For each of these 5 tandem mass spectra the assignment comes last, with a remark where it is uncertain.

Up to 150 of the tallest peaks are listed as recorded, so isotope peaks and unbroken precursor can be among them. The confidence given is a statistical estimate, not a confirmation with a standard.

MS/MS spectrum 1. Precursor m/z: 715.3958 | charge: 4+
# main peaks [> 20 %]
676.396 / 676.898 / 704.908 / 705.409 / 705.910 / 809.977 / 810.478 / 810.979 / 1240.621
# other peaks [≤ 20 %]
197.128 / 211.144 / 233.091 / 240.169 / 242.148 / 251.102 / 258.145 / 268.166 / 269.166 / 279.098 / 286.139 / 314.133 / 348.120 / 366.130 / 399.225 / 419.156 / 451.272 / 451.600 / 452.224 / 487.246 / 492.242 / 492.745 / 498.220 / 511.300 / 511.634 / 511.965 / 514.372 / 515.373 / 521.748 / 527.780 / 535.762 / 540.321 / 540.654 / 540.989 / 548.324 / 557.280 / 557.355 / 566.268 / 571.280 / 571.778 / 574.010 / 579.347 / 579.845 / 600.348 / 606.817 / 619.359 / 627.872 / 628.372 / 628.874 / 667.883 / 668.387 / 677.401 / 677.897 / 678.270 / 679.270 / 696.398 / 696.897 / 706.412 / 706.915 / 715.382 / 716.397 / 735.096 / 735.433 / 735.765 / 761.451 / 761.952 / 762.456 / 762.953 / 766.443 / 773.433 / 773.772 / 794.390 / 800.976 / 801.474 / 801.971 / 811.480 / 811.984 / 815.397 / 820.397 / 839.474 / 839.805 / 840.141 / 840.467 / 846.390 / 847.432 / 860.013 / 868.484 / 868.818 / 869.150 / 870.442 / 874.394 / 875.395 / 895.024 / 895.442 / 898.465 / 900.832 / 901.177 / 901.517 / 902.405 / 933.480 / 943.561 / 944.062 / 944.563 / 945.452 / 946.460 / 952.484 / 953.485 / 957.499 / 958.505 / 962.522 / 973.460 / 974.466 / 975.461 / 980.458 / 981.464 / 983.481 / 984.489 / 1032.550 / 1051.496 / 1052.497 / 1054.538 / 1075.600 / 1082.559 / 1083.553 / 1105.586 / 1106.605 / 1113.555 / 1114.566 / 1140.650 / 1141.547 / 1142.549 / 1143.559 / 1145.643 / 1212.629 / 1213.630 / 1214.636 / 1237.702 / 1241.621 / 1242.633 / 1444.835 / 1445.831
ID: ASPSPTDPVVPAVPIGPPPAGFRDILLR plus a sodium ion in place of a proton (+21.982 Da), site not determined, probable
Observed mass: 2857.554 Da
Assignments: 197.128 = internal-PV | 211.144 = internal-PI | 268.166 = internal-VPA | 269.166 = internal-VPA isotope | 286.139 = internal-SPT | 451.272 = y12+++ | 514.372 = y4 | 515.373 = y4 isotope | 540.321 = y15+++ | 540.654 = y15+++ isotope | 540.989 = y15+++ 2nd isotope | 579.347 = y10++ | 579.845 = y10++ isotope | 619.359 = y11-NH3++ | 627.872 = y11++ | 628.372 = y11++ isotope | 628.874 = y11++ 2nd isotope | 667.883 = y12-NH3++ | 668.387 = y12-NH3++ isotope | 676.396 = y12++ | 676.898 = y12++ isotope | 677.401 = y12++ 2nd isotope | 677.897 = y12++ 3rd isotope | 678.270 = b7 | 679.270 = b7 isotope | 696.398 = y13-NH3++ | 696.897 = y13-NH3++ isotope | 704.908 = y13++ | 705.409 = y13++ isotope | 705.910 = y13++ 2nd isotope | 706.412 = y13++ 3rd isotope | 761.451 = y14++ | 761.952 = y14++ isotope | 762.456 = y14++ 2nd isotope | 762.953 = y14++ 3rd isotope | 773.433 = y22+++ | 773.772 = y22+++ isotope | 800.976 = y15-H2O++ | 801.474 = y15-NH3++ | 801.971 = y15-NH3++ isotope | 809.977 = y15++ | 810.478 = y15++ isotope | 810.979 = y15++ 2nd isotope | 811.480 = y15++ 3rd isotope | 839.474 = y24+++ | 839.805 = y24+++ isotope | 840.141 = y24+++ 2nd isotope | 868.484 = y25+++ | 868.818 = y25+++ isotope | 869.150 = y25+++ 2nd isotope | 874.394 = b9 | 875.395 = b9 isotope | 895.024 = y17++ | 900.832 = y26+++ | 943.561 = y18++ | 944.062 = y18++ isotope | 944.563 = y18++ 2nd isotope | 973.460 = b10 | 974.466 = b10 isotope | 1113.555 = a12 | 1114.566 = a12 isotope | 1140.650 = y10-NH3 | 1141.547 = b12 | 1142.549 = b12 isotope | 1143.559 = b12 2nd isotope | 1212.629 = a13 | 1213.630 = a13 isotope | 1214.636 = a13 2nd isotope | 1237.702 = y11-NH3 | 1240.621 = b13 | 1241.621 = b13 isotope | 1242.633 = b13 2nd isotope

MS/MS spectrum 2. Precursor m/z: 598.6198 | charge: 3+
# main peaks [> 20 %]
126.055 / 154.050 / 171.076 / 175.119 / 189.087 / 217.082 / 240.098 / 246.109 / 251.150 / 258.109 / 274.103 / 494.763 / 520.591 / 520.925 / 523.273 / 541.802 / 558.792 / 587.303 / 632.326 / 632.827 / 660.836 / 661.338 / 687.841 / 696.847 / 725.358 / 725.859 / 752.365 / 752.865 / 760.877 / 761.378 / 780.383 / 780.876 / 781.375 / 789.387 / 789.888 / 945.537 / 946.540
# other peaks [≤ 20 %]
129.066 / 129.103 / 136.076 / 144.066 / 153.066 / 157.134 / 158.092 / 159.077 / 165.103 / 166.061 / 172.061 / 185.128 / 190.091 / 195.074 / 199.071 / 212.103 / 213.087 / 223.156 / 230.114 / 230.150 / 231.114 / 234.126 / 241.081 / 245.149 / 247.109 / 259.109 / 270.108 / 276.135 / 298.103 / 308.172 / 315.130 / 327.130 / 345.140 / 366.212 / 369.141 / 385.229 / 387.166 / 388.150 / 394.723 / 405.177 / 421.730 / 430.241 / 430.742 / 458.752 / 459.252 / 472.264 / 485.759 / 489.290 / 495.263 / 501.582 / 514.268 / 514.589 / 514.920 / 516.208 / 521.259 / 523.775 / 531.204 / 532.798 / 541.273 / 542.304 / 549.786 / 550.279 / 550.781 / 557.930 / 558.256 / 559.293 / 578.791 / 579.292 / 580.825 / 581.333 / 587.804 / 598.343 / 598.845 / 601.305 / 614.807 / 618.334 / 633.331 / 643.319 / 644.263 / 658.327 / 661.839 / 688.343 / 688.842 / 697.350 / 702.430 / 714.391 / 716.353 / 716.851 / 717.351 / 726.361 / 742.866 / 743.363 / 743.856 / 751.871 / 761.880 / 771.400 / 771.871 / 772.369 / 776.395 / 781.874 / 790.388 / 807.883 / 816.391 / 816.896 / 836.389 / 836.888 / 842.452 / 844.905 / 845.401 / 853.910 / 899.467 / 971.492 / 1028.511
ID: SEQE[Carbamidomethyl]FQEQLESARR, possible; or SEQEFQE[Carbamidomethyl]QLESARR, unlikely
Observed mass: 1792.838 Da
Assignments (first sequence): 158.092 = y1-NH3 | 159.077 = internal-SA | 175.119 = y1 | 189.087 = a2 | 190.091 = a2 isotope | 199.071 = b2-H2O | 217.082 = b2 | 230.114 = internal-EQ-CO | 240.098 = internal-EQ-H2O | 245.149 = y4++ | 258.109 = internal-EQ | 259.109 = internal-EQ isotope | 276.135 = internal-FQ | 315.130 = internal-QE[Carbamidomethyl] | 327.130 = b3-H2O | 345.140 = b3 | 366.212 = y6++ | 385.229 = y3-NH3 | 387.166 = internal-FQE-H2O | 405.177 = internal-FQE | 421.730 = y7-NH3++ | 430.241 = y7++ | 430.742 = y7++ isotope | 472.264 = y4-NH3 | 485.759 = y8-H2O++ | 489.290 = y4 | 494.763 = y8++ | 495.263 = y8++ isotope | 531.204 = b4 | 549.786 = y9-H2O++ | 550.279 = y9-NH3++ | 550.781 = y9-NH3++ isotope | 558.792 = y9++ | 559.293 = y9++ isotope | 601.305 = y5-NH3 | 618.334 = y5 | 632.326 = y10++ | 632.827 = y10++ isotope | 633.331 = y10++ 2nd isotope | 714.391 = y6-NH3 | 716.353 = y11-H2O++ | 716.851 = y11-H2O++ isotope | 717.351 = y11-H2O++ 2nd isotope | 725.358 = y11++ | 725.859 = y11++ isotope | 726.361 = y11++ 2nd isotope | 780.383 = y12-H2O++ | 780.876 = y12-NH3++ | 781.375 = y12-NH3++ isotope | 781.874 = y12-NH3++ 2nd isotope | 789.387 = y12++ | 789.888 = y12++ isotope | 790.388 = y12++ 2nd isotope | 842.452 = y7-NH3 | 844.905 = y13-H2O++ | 845.401 = y13-H2O++ isotope | 853.910 = y13++ | 971.492 = y8-NH3

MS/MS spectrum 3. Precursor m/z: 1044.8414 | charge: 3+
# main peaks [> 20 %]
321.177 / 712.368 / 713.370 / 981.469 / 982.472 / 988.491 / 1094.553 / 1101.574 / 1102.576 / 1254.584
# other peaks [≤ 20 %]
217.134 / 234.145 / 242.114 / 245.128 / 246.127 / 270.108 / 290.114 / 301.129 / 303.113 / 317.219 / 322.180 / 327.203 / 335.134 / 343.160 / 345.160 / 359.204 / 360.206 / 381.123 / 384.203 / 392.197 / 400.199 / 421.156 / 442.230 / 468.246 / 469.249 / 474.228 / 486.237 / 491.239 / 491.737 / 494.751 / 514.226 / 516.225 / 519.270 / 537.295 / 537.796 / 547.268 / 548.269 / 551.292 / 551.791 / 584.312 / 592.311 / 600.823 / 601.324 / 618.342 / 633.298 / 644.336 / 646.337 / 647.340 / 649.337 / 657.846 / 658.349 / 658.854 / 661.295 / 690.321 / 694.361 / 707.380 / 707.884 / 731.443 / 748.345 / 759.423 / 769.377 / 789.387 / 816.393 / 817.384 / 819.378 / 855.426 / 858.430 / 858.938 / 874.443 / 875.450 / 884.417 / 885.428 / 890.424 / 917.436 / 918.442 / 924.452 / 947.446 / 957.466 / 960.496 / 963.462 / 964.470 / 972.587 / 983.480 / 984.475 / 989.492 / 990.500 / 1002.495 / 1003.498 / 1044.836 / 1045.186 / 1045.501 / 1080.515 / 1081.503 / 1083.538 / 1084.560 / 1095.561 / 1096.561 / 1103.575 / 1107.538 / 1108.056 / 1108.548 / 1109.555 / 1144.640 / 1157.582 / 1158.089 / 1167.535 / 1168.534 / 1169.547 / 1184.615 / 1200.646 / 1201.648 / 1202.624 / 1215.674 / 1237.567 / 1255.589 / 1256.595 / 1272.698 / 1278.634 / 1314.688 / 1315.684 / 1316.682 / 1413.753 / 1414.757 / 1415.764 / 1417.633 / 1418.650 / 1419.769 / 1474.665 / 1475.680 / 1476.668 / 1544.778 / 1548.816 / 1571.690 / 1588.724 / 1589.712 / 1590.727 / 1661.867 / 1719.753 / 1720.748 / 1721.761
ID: VFHYVLDNLVNVMNGYC[Carbamidomethyl]LPD[Carbamidomethyl]PFFSSK, likely
Observed mass: 3131.502 Da
Assignments: 217.134 = internal-PF-CO | 234.145 = y2 | 242.114 = internal-PD[Carbamidomethyl]-CO | 245.128 = internal-PF | 270.108 = internal-PD[Carbamidomethyl] | 301.129 = internal-HY | 303.113 = internal-MNG | 321.177 = y3 | 322.180 = y3 isotope | 327.203 = internal-NLV | 335.134 = internal-NGY | 343.160 = internal-LDN | 345.160 = internal-NVM | 381.123 = internal-GYC[Carbamidomethyl] | 384.203 = b3 | 392.197 = internal-PFF | 400.199 = internal-HYV | 442.230 = internal-VLDN | 468.246 = y4 | 469.249 = y4 isotope | 486.237 = b8-NH3++ | 491.239 = y8++ | 491.737 = y8++ isotope | 494.751 = b8++ | 519.270 = a4 | 547.268 = b4 | 548.269 = b4 isotope | 551.292 = b9++ | 551.791 = b9++ isotope | 592.311 = b10-NH3++ | 600.823 = b10++ | 601.324 = b10++ isotope | 618.342 = a5 | 646.337 = b5 | 647.340 = b5 isotope | 649.337 = b11-NH3++ | 657.846 = b11++ | 658.349 = b11++ isotope | 658.854 = b11++ 2nd isotope | 661.295 = internal-PD[Carbamidomethyl]PFF | 694.361 = y6-H2O | 707.380 = b12++ | 707.884 = b12++ isotope | 712.368 = y6 | 713.370 = y6 isotope | 759.423 = b6 | 858.430 = b15++ | 858.938 = b15++ isotope | 874.443 = b7 | 875.450 = b7 isotope | 884.417 = y7 | 885.428 = y7 isotope | 960.496 = a8 | 963.462 = y8-H2O | 964.470 = y8-H2O isotope | 981.469 = y8 | 982.472 = y8 isotope | 983.480 = y8 2nd isotope | 984.475 = y8 3rd isotope | 988.491 = b8 | 989.492 = b8 isotope | 990.500 = b8 2nd isotope | 1044.836 = p+++ | 1094.553 = y9 | 1095.561 = y9 isotope | 1096.561 = y9 2nd isotope | 1101.574 = b9 | 1102.576 = b9 isotope | 1103.575 = b9 2nd isotope | 1200.646 = b10 | 1201.648 = b10 isotope | 1237.567 = y10-NH3 | 1254.584 = y10 | 1255.589 = y10 isotope | 1256.595 = y10 2nd isotope | 1314.688 = b11 | 1315.684 = b11 isotope | 1316.682 = b11 2nd isotope | 1413.753 = b12 | 1414.757 = b12 isotope | 1415.764 = b12 2nd isotope | 1417.633 = y11 | 1474.665 = y12 | 1475.680 = y12 isotope | 1571.690 = y13-NH3 | 1588.724 = y13 | 1719.753 = y14 | 1720.748 = y14 isotope | 1721.761 = y14 2nd isotope

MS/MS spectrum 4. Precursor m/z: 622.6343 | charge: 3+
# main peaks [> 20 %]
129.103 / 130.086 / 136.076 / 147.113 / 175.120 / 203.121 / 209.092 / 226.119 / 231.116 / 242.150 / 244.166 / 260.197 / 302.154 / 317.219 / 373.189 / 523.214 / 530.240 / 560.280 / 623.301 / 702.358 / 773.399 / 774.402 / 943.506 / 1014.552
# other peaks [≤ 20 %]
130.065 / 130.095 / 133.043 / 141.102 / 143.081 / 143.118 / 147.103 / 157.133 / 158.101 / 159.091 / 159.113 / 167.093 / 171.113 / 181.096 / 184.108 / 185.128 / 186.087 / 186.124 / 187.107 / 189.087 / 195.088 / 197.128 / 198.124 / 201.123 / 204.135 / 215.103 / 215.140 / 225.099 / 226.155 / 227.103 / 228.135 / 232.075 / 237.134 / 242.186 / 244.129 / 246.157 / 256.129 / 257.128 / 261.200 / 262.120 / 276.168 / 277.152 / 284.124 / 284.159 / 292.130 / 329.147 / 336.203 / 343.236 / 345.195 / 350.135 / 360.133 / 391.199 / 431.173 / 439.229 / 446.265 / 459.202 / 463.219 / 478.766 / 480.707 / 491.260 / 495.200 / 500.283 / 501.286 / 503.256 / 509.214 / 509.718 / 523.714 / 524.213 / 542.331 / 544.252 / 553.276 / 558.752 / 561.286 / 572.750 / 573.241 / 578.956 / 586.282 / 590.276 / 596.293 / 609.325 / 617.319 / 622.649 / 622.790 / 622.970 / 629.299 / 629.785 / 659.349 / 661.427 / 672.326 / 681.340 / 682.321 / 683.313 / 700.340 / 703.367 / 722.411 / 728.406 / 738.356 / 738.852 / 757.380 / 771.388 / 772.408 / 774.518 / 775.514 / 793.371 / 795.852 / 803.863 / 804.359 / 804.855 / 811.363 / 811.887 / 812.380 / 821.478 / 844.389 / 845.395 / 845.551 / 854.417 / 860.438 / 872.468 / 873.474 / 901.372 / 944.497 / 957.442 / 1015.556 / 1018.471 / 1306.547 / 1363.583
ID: DKFNEC[Carbamidomethyl]GH[Carbamidomethyl]VLYADIK, possible; or DKFNE[Carbamidomethyl]C[Carbamidomethyl]GHVLYADIK, unlikely
Observed mass: 1864.881 Da
Assignments (first sequence): 129.103 = y1-H2O | 130.086 = y1-NH3 | 133.043 = Imm-C(cam) | 136.076 = Imm-Y | 147.113 = y1 | 226.119 = b2-H2O | 227.103 = b2-NH3 | 242.186 = y2-H2O | 244.129 = b2 | 260.197 = y2 | 261.200 = y2 isotope | 350.135 = internal-YAD | 373.189 = b3-H2O | 391.199 = b3 | 446.265 = y4 | 463.219 = internal-LYAD | 523.214 = b8++ | 523.714 = b8++ isotope | 524.213 = b8++ 2nd isotope | 572.750 = b9++ | 609.325 = y5 | 629.299 = b10++ | 672.326 = y11-H2O++ | 681.340 = y11++ | 722.411 = y6 | 738.356 = y12++ | 738.852 = y12++ isotope | 803.863 = b13++ | 804.359 = b13++ isotope | 804.855 = b13++ 2nd isotope | 811.887 = y13++ | 821.478 = y7

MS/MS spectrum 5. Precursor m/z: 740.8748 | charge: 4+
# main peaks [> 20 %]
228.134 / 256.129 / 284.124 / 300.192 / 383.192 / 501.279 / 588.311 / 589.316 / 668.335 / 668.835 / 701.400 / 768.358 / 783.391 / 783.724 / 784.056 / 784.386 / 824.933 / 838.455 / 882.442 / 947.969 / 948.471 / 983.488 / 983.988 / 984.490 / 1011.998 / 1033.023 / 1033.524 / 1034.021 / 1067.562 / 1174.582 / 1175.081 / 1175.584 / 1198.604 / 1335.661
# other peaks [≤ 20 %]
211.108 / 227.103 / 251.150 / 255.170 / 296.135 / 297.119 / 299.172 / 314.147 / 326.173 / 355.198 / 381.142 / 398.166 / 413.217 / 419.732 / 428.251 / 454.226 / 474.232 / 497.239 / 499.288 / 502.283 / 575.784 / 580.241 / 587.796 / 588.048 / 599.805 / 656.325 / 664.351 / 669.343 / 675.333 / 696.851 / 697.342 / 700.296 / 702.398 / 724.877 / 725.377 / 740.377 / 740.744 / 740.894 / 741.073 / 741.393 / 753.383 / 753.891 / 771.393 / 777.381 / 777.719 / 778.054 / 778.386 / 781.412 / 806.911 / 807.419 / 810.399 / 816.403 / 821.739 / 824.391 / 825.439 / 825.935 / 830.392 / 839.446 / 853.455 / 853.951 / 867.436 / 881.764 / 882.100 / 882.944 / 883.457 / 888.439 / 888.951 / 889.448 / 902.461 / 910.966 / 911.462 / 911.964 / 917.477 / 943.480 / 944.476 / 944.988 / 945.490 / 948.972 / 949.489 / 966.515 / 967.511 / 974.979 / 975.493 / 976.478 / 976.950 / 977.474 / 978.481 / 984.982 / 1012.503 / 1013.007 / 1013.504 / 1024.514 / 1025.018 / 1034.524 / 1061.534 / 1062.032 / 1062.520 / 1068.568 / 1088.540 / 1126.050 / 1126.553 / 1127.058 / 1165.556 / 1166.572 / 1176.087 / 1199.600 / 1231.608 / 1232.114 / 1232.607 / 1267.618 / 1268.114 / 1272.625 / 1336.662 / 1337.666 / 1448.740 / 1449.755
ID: SLVQANPE[Carbamidomethyl]VAMDSIIHMTQHISPTQR, likely
Observed mass: 2959.470 Da
Assignments: 228.134 = internal-VQ | 251.150 = internal-IH | 256.129 = internal-PE[Carbamidomethyl]-CO | 284.124 = internal-PE[Carbamidomethyl] | 299.172 = internal-VQA | 300.192 = b3 | 314.147 = internal-QAN | 383.192 = internal-PE[Carbamidomethyl]V | 398.166 = internal-NPE[Carbamidomethyl] | 413.217 = internal-VQAN | 419.732 = y7++ | 428.251 = b4 | 497.239 = internal-NPE[Carbamidomethyl]V | 499.288 = b5 | 501.279 = y4 | 502.283 = y4 isotope | 588.311 = y5 | 589.316 = y5 isotope | 599.805 = y10++ | 668.335 = y11++ | 668.835 = y11++ isotope | 700.296 = internal-PE[Carbamidomethyl]VAMD | 701.400 = y6 | 702.398 = y6 isotope | 724.877 = y12++ | 725.377 = y12++ isotope | 781.412 = y13++ | 783.391 = y20+++ | 783.724 = y20+++ isotope | 784.056 = y20+++ 2nd isotope | 784.386 = y20+++ 3rd isotope | 824.933 = y14++ | 825.439 = y14++ isotope | 825.935 = y14++ 2nd isotope | 838.455 = y7 | 882.442 = y15++ | 882.944 = y15++ isotope | 947.969 = y16++ | 948.471 = y16++ isotope | 948.972 = y16++ 2nd isotope | 949.489 = y8-NH3 | 966.515 = y8 | 967.511 = y8 isotope | 974.979 = y17-NH3++ | 983.488 = y17++ | 983.988 = y17++ isotope | 984.490 = y17++ 2nd isotope | 1024.514 = y18-NH3++ | 1025.018 = y18-NH3++ isotope | 1033.023 = y18++ | 1033.524 = y18++ isotope | 1034.021 = y18++ 2nd isotope | 1034.524 = y18++ 3rd isotope | 1067.562 = y9 | 1068.568 = y9 isotope | 1126.050 = y19++ | 1126.553 = y19++ isotope | 1127.058 = y19++ 2nd isotope | 1174.582 = y20++ | 1175.081 = y20++ isotope | 1175.584 = y20++ 2nd isotope | 1176.087 = y20++ 3rd isotope | 1198.604 = y10 | 1199.600 = y10 isotope | 1231.608 = y21++ | 1232.114 = y21++ isotope | 1232.607 = y21++ 2nd isotope | 1335.661 = y11 | 1336.662 = y11 isotope | 1337.666 = y11 2nd isotope | 1448.740 = y12 | 1449.755 = y12 isotope

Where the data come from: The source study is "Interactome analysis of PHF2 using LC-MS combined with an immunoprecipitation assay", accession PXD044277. Sampled organism(s): Homo sapiens. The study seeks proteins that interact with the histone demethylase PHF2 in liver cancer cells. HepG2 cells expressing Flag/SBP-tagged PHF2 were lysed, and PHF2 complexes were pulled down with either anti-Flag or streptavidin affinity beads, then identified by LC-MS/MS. Sample details: strain: HepG2; material: cells; genotype: overexpression of Flag/SBP-tagged PHF2; extract: streptavidin affinity pull-down; treatment: bait: Flag/SBP-PHF2. The proteins had been digested by trypsin. The spectra come from Q Exactive, and fragmentation was by HCD.